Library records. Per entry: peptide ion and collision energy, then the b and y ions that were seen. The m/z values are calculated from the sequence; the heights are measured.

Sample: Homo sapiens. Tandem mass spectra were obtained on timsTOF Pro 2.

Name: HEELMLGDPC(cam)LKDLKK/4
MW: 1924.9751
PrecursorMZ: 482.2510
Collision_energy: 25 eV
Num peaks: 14
388.292 37 y3
396.151 9 b3
452.768 42 y7++
501.294 100 y8++
503.319 26 y4
509.235 55 b4
587.318 66 y10++
631.414 28 y5
640.276 84 b5
643.860 9 y11++
744.498 31 y6
753.360 32 b6
904.528 21 y7
1001.581 42 y8

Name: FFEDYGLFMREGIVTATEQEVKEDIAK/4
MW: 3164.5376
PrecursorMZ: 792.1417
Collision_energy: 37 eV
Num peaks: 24
295.144 64 b2
401.737 64 y7++
424.187 50 b3
446.261 41 y4
530.288 100 y9++
539.214 100 b4
575.304 24 y5
594.809 49 y10++
645.333 45 y11++
680.851 49 y12++
702.277 26 b5
703.398 32 y6
731.375 97 y13++
746.832 44 b12++
780.909 77 y14++
802.467 30 y7
803.374 50 b13++
865.962 44 y16++
931.509 32 y8
1059.568 29 y9
1188.611 26 y10
1289.658 18 y11
1492.657 29 b12
1560.812 36 y14

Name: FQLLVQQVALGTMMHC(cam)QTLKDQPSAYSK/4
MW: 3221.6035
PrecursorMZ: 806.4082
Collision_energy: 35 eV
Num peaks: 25
276.134 76 b2
389.218 100 b3
468.245 58 y4
502.302 24 b4
512.259 82 y9++
601.371 32 b5
652.330 39 y6
729.429 76 b6
763.369 57 y13++
780.389 33 y7
831.899 92 y14++
857.488 41 b7
895.416 37 y8
897.419 29 y15++
956.556 20 b8
962.939 42 y16++
1013.463 33 y17++
1023.511 24 y9
1041.974 64 y18++
1098.516 73 y19++
1134.035 53 y20++
1183.569 59 y21++
1197.699 24 b11
1247.598 45 y22++
1311.627 45 y23++

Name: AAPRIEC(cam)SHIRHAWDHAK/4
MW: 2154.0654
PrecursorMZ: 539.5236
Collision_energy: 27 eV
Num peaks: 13
355.209 40 y3
470.236 28 y4
510.760 82 y8++
567.302 82 y9++
635.831 100 y10++
638.362 46 b6
646.338 95 b11++
679.347 59 y11++
727.352 51 y6
759.363 49 y12++
823.884 71 y13++
885.425 36 b8
900.939 52 b15++

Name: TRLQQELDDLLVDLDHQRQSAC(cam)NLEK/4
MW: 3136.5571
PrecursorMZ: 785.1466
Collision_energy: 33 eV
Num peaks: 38
250.153 7 b4++
258.156 19 b2
314.182 24 b5++
378.704 19 b6++
389.239 15 y3
435.246 19 b7++
492.759 24 b8++
499.299 32 b4
550.273 41 b9++
606.815 77 b10++
617.304 22 y10++
627.357 22 b5
663.313 18 y5
663.357 8 b11++
685.833 18 y11++
712.891 14 b12++
734.350 11 y6
743.347 24 y12++
756.400 13 b6
770.404 25 b13++
799.889 19 y13++
821.382 13 y7
857.402 71 y14++
869.484 35 b7
884.460 16 b15++
906.937 100 y15++
949.441 7 y8
952.989 9 b16++
963.479 48 y16++
984.511 21 b8
1020.021 10 y17++
1077.534 25 y18++
1099.538 30 b9
1135.047 29 y19++
1191.589 15 y20++
1212.622 38 b10
1325.706 10 b11
1539.801 13 b13

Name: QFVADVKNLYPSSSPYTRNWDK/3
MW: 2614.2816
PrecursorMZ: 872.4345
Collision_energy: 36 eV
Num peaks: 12
561.267 55 b5
583.783 84 y9++
627.299 65 y10++
718.363 58 y5
819.411 57 y6
978.484 80 y16++
1079.527 42 y8
1121.050 63 y19++
1170.585 62 y20++
1177.582 100 b20++
1437.676 44 y12
1536.769 43 b14

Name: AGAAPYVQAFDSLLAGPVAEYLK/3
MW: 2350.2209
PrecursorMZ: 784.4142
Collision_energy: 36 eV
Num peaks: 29
271.140 16 b4
410.234 35 y7++
423.260 18 y3
438.745 11 y8++
474.263 12 y9++
530.805 11 y10++
531.256 5 b6
552.303 12 y4
587.348 9 y11++
623.340 18 y5
630.325 30 b7
630.864 8 y12++
722.408 9 y6
758.383 22 b8
819.461 57 y7
829.420 13 b9
861.459 14 y16++
876.483 100 y8
947.520 87 y9
976.489 7 b10
1041.051 22 y19++
1060.604 32 y10
1091.516 12 b11
1173.688 9 y11
1178.548 12 b12
1260.720 5 y12
1291.632 14 b13
1522.815 8 y14
1532.774 1 b16

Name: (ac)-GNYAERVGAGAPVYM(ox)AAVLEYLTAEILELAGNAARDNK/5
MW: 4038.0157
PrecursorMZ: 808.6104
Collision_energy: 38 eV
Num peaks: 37
261.156 23 y2
376.183 20 y3
423.215 13 y8++
458.733 34 y9++
515.275 41 y10++
532.284 14 y4
579.797 51 y11++
603.321 8 y5
636.339 71 y12++
674.358 30 y6
692.881 48 y13++
733.326 2 b6
757.402 15 y14++
788.401 31 y7
792.921 74 y15++
833.388 10 b16++
843.444 100 y16++
845.422 89 y8
899.987 10 y17++
916.460 56 y9
918.441 11 b18++
960.453 13 b9
981.518 21 y18++
1029.544 23 y10
1039.504 25 b20++
1046.039 13 y19++
1102.582 43 y20++
1152.116 6 y21++
1158.586 21 y11
1185.565 11 b12
1187.634 14 y22++
1271.670 20 y12
1296.671 10 y24++
1384.754 8 y13
1427.736 13 y26++
1513.797 4 y14
1584.834 8 y15